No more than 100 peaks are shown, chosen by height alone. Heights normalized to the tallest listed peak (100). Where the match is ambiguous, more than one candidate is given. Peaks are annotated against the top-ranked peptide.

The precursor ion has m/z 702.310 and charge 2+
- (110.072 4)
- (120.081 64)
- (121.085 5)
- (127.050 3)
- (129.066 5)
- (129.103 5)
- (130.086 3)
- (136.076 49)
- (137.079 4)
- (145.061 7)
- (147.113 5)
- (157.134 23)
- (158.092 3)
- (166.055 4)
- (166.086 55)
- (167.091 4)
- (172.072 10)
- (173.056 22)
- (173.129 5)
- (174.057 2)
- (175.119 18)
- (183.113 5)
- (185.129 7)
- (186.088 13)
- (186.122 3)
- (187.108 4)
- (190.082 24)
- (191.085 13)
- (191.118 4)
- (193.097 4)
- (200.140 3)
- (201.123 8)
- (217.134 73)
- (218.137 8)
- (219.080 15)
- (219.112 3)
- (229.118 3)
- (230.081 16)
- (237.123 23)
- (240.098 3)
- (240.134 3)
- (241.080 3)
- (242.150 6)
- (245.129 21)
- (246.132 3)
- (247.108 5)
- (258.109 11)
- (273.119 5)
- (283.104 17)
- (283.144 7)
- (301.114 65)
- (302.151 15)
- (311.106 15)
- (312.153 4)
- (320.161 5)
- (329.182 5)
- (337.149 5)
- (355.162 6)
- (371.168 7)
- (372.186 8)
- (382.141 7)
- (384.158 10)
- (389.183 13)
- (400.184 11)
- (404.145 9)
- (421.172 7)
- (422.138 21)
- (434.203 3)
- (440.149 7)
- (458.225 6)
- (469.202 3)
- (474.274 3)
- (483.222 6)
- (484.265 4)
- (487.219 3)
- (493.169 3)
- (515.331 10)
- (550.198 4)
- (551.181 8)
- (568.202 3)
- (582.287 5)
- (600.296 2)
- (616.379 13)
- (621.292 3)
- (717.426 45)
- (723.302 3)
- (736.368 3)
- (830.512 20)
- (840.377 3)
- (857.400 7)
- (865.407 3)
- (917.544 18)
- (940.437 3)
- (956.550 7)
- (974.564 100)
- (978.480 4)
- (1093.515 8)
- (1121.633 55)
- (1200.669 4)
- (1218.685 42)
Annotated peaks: 166.086 is y1 +F | 237.123 is y2 +A | 384.158 is y3 +M(ox) | 173.056 is b2 +DG | 301.114 is b3 +Q | 400.184 is b4 +V | 487.219 is b5 +S | 600.296 is b6 +L | 857.400 is b8 +QE | 219.112 is y2-H2O | 320.161 is y3-CH4SO | 483.222 is y4-CH4SO | 940.437 is y8-CH4SO | 283.104 is b3-H2O | 469.202 is b5-H2O | 582.287 is b6-H2O | 840.377 is b8-NH3 | 145.061 is a2 | 273.119 is a3 | 372.186 is a4 | 329.182 is internal-SLQ | 382.141 is internal-YM(ox)A | 421.172 is internal-QEY | 422.138 is internal-EYM(ox)-H2O | 440.149 is internal-EYM(ox) | 458.225 is internal-SLQE | 120.081 is Imm-F | 136.076 is Imm-Y | 121.085 is Imm-F iso1 | 137.079 is Imm-Y iso1 | 167.091 is y1 iso1 | 174.057 is b2 iso1
Best candidate: DGQVSLQEYM(ox)AF, very high, 99%
Modifications: oxidation on M10; Calculated monoisotopic mass: 1402.6075 Da; Bonds covered: 9 of 11; Specificity: one end was not made by the enzyme; Residues the ladder does not order: D1-G2, Q7-E8

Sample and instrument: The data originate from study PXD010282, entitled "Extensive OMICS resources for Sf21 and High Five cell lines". Organisms in this study: Spodoptera frugiperda and Trichoplusia ni. Experimental condition: strain: Sf21; material: cells; extract: tryptic peptides, high pH reversed-phase prefractionated; method: MaxQuant Andromeda peak list, HCD FTMS. Protease used: trypsin. Peaks come from MaxQuant's processed lists, in which most multiply charged fragments are given as 1+.